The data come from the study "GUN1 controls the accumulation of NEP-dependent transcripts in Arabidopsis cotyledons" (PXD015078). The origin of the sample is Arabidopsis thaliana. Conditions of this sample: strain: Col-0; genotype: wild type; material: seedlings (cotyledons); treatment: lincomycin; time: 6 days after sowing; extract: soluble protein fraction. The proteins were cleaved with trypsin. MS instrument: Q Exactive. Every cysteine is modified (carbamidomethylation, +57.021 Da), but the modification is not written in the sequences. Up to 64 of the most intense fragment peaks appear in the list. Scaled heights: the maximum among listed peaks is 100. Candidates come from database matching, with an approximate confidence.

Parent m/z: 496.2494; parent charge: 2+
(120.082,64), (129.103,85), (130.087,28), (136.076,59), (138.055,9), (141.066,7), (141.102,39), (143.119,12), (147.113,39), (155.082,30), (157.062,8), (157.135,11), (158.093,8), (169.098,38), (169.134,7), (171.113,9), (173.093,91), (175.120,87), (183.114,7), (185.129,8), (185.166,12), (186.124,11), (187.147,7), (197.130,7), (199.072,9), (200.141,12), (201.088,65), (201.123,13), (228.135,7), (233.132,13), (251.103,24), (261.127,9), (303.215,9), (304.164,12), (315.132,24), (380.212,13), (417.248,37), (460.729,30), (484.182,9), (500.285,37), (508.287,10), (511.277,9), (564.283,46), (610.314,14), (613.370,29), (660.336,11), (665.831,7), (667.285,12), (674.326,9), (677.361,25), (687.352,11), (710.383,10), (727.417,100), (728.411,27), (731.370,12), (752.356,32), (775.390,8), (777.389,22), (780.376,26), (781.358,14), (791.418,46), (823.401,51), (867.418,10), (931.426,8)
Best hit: AENLM(ox)LER, 99%
Modifications: oxidation on M5 | Chemical formula: C40H70N12O15S | Theoretical neutral mass: 990.4804 Da | Bond coverage: 7 of 7 | Neutral mass: 990.484 Da | Order not shown by the fragments: none
Peaks accounted for:
mz,ion
727.417,y6-CH4SO
173.093,a2
175.120,y1
201.088,b2
791.418,y6
564.283,y4
500.285,y4-CH4SO
417.248,y3
460.729,y7^2
613.370,y5-CH4SO
677.361,y5
315.132,b3
304.164,y2
660.336,y5-NH3
158.093,y1-NH3